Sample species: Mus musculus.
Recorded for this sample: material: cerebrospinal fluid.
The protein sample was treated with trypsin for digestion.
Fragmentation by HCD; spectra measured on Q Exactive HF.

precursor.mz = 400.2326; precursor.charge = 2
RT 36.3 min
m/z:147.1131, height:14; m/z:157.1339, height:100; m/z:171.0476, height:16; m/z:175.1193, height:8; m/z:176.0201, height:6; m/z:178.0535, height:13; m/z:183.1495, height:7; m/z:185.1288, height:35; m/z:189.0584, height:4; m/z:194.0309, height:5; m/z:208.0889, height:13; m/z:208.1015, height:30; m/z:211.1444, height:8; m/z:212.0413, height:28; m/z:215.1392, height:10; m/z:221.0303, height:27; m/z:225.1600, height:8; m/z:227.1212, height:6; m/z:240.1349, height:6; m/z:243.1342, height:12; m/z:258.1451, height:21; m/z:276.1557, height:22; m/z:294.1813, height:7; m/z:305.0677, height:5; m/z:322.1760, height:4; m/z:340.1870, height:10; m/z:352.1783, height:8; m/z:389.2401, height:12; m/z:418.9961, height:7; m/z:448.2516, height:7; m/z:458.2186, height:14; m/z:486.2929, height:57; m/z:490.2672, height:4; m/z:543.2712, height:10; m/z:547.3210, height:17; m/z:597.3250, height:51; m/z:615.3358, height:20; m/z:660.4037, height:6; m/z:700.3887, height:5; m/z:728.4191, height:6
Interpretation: ALEPLEK
Reliability: secure, 99%
Mods: none | Molecular formula: C36H62N8O12 | Taxon: Mus musculus | Order taken from the database: none
Fragment matches: 147.1131 -> y1; 157.1339 -> a2; 183.1495 -> internal PL-CO; 185.1288 -> b2; 211.1444 -> internal PL; 215.1392 -> internal LE-CO; 243.1342 -> internal LE; 258.1451 -> y2-H2O; 276.1557 -> y2; 322.1760 -> internal LEP-H2O; 340.1870 -> internal LEP; 389.2401 -> y3; 486.2929 -> y4; 597.3250 -> y5-H2O; 615.3358 -> y5; 728.4191 -> y6